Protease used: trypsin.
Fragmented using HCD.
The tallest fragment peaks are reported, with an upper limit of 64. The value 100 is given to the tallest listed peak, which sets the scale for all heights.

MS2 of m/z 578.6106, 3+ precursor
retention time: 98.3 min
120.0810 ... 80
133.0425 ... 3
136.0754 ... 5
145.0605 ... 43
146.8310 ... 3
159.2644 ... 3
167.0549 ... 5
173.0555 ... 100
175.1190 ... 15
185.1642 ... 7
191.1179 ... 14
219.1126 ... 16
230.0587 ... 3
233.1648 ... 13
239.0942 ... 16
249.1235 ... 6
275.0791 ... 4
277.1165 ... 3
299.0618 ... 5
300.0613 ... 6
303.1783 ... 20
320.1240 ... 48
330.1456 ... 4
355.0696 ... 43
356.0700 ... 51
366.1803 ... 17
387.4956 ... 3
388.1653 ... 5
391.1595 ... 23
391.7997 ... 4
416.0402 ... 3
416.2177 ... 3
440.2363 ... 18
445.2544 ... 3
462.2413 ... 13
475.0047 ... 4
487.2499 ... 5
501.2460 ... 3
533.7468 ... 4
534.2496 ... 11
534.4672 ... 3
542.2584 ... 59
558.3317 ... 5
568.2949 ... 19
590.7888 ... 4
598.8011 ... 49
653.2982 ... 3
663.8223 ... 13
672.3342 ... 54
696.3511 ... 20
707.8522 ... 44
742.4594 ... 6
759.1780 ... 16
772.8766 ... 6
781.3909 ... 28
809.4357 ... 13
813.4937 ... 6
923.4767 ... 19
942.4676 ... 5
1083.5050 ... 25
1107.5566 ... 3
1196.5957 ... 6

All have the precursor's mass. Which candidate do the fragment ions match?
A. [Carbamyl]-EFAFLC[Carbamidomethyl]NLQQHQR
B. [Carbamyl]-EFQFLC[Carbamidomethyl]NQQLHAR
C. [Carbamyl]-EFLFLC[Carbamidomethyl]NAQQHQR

Candidate A, [Carbamyl]-EFAFLC[Carbamidomethyl]NLQQHQR. b and y ions matched in the spectrum: 18 for A, 5 for B and 9 for C.

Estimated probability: 99%
Interpreted peaks: 120.0810 [imm. F] | 133.0425 [imm. C(cam)] | 145.0605 [a1] | 173.0555 [b1] | 175.1190 [y1] | 191.1179 [int(FA-CO)] | 219.1126 [int(FA)] | 275.0791 [int(C[Carbamidomethyl]N)] | 303.1783 [y2] | 320.1240 [b2] | 366.1803 [int(FAF)] | 388.1653 [int(LC[Carbamidomethyl]N)] | 391.1595 [b3] | 440.2363 [y3] | 462.2413 [y7 2+] | 501.2460 [int(LC[Carbamidomethyl]NL)] | 533.7468 [y8-NH3 2+] | 542.2584 [y8 2+] | 568.2949 [y4] | 598.8011 [y9 2+] | 663.8223 [y10-NH3 2+] | 672.3342 [y10 2+] | 696.3511 [y5] | 707.8522 [y11 2+] | 772.8766 [y12-NH3 2+] | 781.3909 [y12 2+] | 809.4357 [y6] | 923.4767 [y7] | 1083.5050 [y8] | 1196.5957 [y9]